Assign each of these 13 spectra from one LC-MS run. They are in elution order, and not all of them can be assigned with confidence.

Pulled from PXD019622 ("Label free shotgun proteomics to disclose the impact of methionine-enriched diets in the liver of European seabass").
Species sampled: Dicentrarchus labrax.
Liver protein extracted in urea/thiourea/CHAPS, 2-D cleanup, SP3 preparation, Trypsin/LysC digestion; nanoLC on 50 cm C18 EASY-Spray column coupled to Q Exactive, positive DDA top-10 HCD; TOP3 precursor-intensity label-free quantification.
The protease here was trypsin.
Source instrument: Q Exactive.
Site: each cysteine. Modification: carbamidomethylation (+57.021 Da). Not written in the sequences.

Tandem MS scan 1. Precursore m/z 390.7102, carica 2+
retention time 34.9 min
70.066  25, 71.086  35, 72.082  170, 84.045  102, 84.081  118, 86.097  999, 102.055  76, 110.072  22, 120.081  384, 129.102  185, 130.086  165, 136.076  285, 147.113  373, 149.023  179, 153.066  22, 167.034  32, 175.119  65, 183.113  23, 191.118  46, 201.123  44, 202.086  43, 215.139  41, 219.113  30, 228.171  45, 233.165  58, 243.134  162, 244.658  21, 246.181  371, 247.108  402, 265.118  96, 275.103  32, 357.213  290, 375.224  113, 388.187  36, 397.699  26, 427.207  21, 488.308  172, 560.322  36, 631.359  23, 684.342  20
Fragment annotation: none made
Sequence: no peptide assigned
Neutral mass: 779.406 Da

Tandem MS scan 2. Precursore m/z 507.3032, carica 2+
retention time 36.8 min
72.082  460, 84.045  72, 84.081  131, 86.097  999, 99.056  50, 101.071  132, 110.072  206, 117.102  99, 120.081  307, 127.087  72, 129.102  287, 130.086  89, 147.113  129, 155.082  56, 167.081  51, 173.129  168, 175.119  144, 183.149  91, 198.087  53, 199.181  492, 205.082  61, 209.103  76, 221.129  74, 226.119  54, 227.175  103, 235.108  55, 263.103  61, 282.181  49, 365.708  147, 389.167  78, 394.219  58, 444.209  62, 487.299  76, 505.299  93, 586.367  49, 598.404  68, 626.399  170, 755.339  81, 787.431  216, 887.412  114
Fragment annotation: 86.097: imm L/I | 199.181: a2+ | 787.431: y7+ | 365.708: y6++ | 175.119: y1+ | 227.175: b2+ | 84.045: imm E-H2O | 394.219: y7++
Sequence: ILGIAEELR
Probability correct: 0.15
Also possible: IGLIAEELR 0.10; KGEQITPIK 0.10
Neutral mass: 1012.592 Da

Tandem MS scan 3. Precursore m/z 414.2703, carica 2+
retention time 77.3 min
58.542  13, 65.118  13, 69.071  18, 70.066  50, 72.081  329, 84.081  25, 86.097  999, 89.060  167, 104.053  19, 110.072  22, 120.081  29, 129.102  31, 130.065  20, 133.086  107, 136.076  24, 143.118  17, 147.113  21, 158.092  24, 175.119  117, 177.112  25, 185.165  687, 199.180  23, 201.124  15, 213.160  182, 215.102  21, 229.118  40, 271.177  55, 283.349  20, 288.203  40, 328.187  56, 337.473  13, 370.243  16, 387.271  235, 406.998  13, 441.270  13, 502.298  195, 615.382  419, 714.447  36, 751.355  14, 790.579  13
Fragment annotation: 86.097: imm L/I | 185.165: a2+ | 615.382: y5+ | 72.081: imm V | 387.271: y3+ | 502.298: y4+ | 213.160: b2+ | 175.119: y1+ | 328.187: int VID | 271.177: y2-NH3+ | 288.203: y2+ | 229.118: int ID | 714.447: y6+ | 158.092: y1-NH3+ | 215.102: int DV | 370.243: y3-NH3+ | 201.124: int ID-CO | 441.270: b4+
Sequence: LVIDVIR
Probability correct: 0.95
Share of listed intensity explained: 83%; Neutral mass: 826.526 Da

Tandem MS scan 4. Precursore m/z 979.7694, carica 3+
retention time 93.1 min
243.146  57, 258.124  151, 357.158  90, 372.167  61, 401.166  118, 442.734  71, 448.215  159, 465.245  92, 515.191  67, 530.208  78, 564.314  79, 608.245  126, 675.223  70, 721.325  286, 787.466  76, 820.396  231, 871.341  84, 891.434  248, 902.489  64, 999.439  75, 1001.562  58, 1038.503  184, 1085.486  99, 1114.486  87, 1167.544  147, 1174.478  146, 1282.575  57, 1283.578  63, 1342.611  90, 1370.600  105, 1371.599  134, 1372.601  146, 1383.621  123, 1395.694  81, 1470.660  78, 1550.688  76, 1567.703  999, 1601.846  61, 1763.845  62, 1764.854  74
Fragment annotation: none made
Sequence: none found
Neutral mass: 2936.286 Da

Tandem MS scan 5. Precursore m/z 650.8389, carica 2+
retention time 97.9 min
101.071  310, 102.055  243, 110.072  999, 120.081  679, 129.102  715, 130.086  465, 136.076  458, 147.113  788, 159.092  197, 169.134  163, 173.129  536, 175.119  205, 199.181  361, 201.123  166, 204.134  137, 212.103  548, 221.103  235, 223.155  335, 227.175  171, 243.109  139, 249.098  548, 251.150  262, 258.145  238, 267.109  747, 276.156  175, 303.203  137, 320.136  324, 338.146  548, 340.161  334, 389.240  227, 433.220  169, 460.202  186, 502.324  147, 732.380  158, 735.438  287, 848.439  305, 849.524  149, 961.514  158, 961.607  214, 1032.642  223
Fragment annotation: none made
Sequence: unidentified
Neutral mass: 1299.663 Da
Several fragments fit a peptide of similar m/z: EHALLAFTLGVK (2+, m/z 649.88): 147.113: y1+ | 267.109: b2+ | 303.203: y3+ | 338.146: b3+ | 735.438: y7+ | 961.607: y9+ | 1032.642: y10+

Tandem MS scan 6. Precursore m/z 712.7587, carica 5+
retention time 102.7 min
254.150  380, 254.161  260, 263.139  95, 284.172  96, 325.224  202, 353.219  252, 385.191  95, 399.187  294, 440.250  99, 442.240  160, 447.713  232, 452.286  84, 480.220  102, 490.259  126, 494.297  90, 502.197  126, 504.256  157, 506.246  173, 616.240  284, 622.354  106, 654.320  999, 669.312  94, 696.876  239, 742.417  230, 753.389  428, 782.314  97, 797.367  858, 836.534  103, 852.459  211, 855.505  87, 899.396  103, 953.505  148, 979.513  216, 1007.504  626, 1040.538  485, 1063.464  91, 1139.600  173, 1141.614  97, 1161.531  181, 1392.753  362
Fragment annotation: none made
Sequence: none found
Neutral mass: 3558.757 Da

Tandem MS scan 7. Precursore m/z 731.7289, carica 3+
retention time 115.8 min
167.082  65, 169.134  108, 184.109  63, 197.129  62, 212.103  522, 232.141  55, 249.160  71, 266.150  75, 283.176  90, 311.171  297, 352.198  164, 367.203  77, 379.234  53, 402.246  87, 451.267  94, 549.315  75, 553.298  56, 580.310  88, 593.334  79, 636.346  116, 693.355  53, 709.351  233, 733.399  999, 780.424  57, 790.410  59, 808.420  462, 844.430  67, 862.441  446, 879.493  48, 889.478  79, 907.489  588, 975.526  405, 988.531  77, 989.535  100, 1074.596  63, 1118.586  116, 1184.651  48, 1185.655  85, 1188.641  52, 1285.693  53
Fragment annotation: 733.399: y7+ | 907.489: b8+ | 212.103: int PN | 808.420: b7+ | 862.441: y8+ | 975.526: y9+ | 311.171: int VPN | 709.351: b6+ | 352.198: b3+ | 636.346: y6+ | 1118.586: b10+ | 451.267: b4+ | 580.310: b5+ | 402.246: y4+ | 889.478: b8-H2O+ | 367.203: y7++ | 549.315: y5+ | 844.430: y8-H2O+ | 1074.596: y10+ | 184.109: int PN-CO | 197.129: b2-H2O+ | 790.410: b7-H2O+ | 780.424: a7+ | 553.298: int PNVIE | 232.141: y2+ | 1285.693: y12+ | 1188.641: y11+ | 879.493: a8+
Sequence: TLHVEEVVPNVIEPSFGIGR as its M+1 isotope
Probability correct: 0.90
Share of listed intensity explained: 86%; Neutral mass: 2192.165 Da (M+1 peak)

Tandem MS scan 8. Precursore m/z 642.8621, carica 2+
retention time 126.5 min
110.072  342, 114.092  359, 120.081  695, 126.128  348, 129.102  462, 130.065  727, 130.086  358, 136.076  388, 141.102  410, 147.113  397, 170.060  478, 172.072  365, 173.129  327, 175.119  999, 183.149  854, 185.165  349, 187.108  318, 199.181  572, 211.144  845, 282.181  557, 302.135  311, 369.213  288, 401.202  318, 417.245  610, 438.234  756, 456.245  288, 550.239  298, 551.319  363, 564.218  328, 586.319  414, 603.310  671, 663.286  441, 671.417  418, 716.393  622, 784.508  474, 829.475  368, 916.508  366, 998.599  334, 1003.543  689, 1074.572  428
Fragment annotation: 175.119: y1+ | 603.310: b5+ | 716.393: b6+ | 829.475: b7+ | 916.508: b8+ | 110.072: imm H
Sequence: LTLQM(ox)LISHGR
Probability correct: 0.30
Also possible: IFSTAKVYIDK 0.10
Neutral mass: 1283.710 Da

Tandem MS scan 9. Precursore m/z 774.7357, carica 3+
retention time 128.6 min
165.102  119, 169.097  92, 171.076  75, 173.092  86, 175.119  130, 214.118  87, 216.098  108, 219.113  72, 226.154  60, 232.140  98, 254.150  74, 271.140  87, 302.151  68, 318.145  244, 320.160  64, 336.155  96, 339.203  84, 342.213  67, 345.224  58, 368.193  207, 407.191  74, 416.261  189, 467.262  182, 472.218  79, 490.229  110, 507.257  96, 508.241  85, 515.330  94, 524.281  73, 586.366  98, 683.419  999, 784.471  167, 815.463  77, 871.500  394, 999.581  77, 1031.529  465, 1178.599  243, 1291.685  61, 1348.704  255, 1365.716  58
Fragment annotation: none made
Sequence: unassigned
Neutral mass: 2321.185 Da

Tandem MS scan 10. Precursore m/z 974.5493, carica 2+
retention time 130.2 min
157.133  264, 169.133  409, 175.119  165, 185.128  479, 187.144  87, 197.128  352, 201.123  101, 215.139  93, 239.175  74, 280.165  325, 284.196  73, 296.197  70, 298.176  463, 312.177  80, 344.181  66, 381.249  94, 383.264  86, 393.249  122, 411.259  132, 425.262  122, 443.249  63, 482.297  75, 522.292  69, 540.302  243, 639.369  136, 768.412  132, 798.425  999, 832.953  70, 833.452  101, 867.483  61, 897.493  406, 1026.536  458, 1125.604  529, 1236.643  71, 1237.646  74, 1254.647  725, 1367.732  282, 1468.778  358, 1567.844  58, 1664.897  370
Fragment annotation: 798.425: y6+ | 1254.647: y10+ | 1125.604: y9+ | 185.128: b2+ | 298.176: int PVT | 1026.536: y8+ | 169.133: int VP-CO | 897.493: y7+ | 1664.897: y14+ | 1468.778: y12+ | 197.128: int VP | 280.165: int PVT-H2O | 1367.732: y11+ | 157.133: a2+ | 540.302: int PVTIE | 175.119: y1+ | 639.369: int PVTIEV | 411.259: int PVTI | 425.262: y3+ | 201.123: int VT | 833.452: y14++ M+1 | 381.249: b4+ | 215.139: int TI | 187.144: int TI-CO | 312.177: y2+ | 1237.646: y10-H2O+ M+1 | 284.196: b3+ | 1236.643: y10-H2O+ | 832.953: y14++ | 296.197: int VPV | 344.181: int TIE | 443.249: int VTIE | 1567.844: y13+
Sequence: ALVPVTIEVEVPFELHR
Probability correct: 0.99
Share of listed intensity explained: 93%; Protein match: Vigilin (hdlbpa, A0A8C4IMB9); Taxon: Dicentrarchus labrax; Neutral mass: 1947.084 Da

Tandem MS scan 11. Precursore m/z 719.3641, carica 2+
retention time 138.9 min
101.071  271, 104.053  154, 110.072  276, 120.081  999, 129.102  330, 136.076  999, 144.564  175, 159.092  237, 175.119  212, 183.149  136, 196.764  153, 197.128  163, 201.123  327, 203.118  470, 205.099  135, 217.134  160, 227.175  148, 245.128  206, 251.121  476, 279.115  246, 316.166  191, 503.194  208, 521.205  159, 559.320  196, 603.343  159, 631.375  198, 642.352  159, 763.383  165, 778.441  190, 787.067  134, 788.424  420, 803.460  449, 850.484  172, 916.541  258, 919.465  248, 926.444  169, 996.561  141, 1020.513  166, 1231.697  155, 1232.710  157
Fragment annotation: 136.076: imm Y | 120.081: imm F | 251.121: a2+ | 129.102: y1-H2O+ | 279.115: b2+ | 631.375: y6+ | 778.441: y7+ | 104.053: imm M | 996.561: y9+
Sequence: FMYFAFGSNLLK
Probability correct: 0.65
Neutral mass: 1436.714 Da

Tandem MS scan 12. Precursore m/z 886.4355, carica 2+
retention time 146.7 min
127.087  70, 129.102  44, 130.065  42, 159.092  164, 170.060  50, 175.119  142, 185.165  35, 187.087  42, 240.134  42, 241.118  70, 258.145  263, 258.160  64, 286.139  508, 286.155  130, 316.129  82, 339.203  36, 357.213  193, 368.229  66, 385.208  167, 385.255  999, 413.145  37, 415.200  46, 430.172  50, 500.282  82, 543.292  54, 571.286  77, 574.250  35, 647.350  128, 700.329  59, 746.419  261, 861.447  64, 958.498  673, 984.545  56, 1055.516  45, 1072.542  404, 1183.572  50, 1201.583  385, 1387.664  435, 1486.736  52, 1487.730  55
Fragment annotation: none made
Sequence: no peptide assigned
Neutral mass: 1770.856 Da

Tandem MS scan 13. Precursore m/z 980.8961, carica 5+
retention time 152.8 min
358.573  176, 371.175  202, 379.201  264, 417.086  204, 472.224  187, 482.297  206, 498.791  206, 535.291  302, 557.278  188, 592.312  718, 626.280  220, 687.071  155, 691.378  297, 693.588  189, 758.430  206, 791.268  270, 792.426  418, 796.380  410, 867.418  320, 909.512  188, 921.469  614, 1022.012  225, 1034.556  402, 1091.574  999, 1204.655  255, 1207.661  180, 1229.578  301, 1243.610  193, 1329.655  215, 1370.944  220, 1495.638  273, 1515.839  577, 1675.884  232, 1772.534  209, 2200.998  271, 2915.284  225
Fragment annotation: none made
Sequence: unknown
Neutral mass: 4899.444 Da